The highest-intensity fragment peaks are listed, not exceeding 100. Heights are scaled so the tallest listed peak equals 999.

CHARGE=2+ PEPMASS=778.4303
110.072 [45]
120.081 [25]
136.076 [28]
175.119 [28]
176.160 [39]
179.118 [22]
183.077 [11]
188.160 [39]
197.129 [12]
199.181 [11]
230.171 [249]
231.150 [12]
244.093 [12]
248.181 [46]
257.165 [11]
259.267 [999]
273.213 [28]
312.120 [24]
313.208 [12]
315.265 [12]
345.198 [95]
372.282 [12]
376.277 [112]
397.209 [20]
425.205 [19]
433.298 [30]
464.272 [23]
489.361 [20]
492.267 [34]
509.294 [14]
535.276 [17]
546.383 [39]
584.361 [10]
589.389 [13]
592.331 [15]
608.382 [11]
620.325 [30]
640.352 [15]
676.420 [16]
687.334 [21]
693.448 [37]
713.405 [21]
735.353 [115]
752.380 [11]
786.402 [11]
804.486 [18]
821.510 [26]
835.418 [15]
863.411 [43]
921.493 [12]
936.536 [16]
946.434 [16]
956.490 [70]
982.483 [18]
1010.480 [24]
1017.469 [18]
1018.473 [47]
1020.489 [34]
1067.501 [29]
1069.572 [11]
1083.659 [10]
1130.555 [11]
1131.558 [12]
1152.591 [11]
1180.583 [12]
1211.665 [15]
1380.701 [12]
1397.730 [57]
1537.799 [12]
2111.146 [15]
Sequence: (tmt)-N(deam)FQDQFGLK(tmt)
Conf.: very high, 99%
Molecular formula: C66[13C]8H112N14[15N]2O20 | Precursor mass error: +0.8 ppm | Matched intensity: 35% | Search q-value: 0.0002 | Protein: Spore cortex-lytic enzyme (sleB, P50739) | Location: 75-83 | Organism: Bacillus subtilis | Residues the ladder does not order: none
Marked peaks:
y1: 376.277
y2: 489.361
y3: 546.383
y4: 693.448
y5: 821.510
y6: 936.536
y8: 1211.665
b1: 345.198
b2: 492.267
b3: 620.325
b4: 735.353
b5: 863.411
b6: 1010.480
b7: 1067.501
b8: 1180.583
y4-NH3: 676.420
y5-NH3: 804.486
a2: 464.272
a3: 592.331
a5: 835.418
a6: 982.483
a8: 1152.591
immonium F: 120.081
whole tag: 230.171

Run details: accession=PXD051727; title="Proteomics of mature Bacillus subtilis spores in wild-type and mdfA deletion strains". organism=Bacillus subtilis PY79. Sample details: strain: PY79; material: mature spores; extract: high pH reversed-phase peptide fraction; fraction: 4. Digest: trypsin. Acquisition was done on Orbitrap Fusion.